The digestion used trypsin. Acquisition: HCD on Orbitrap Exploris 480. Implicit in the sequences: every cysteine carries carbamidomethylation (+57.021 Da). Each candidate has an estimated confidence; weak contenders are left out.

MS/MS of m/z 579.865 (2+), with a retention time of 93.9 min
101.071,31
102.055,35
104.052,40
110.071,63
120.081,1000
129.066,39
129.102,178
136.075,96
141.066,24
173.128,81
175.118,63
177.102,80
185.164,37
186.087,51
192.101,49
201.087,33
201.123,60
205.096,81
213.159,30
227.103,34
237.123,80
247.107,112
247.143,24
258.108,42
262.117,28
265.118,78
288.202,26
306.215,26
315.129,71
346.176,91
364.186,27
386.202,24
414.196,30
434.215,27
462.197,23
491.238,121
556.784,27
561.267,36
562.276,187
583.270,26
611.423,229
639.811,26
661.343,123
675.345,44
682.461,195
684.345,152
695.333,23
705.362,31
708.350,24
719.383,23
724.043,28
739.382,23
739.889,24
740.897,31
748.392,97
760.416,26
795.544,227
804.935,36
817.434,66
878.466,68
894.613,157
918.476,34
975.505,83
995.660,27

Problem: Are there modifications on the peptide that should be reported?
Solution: No reportable modification.

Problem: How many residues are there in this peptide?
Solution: 10 residues.

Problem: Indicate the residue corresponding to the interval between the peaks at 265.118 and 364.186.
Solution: Gap of 99.068 observed, consistent with residue mass 99.068 for valine (V).

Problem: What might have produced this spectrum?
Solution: YTVLAPILLR
Reliability: confident

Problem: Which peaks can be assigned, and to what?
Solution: 611.42 [y5] | 795.54 [y7] | 682.46 [y6] | 894.61 [y8] | 247.11 [b2-H2O] | 136.08 [imm(Y)] | 346.18 [b3-H2O] | 237.12 [a2] | 265.12 [b2] | 175.12 [y1] | 364.19 [b3] | 995.66 [y9] | 306.22 [y5++] | 288.20 [y2]
Probably co-isolated: FGGAEVFIKPASHGTGVVAGGAMR [z=4] - 205.10 [b2] | 262.12 [b3] | 434.22 [y4] | 462.20 [b5] | 491.24 [y5] | 561.27 [b6] | 562.28 [y6] | 661.34 [y7] | 760.42 [y8] | 817.43 [y9] | 918.48 [y10] | 975.51 [y11]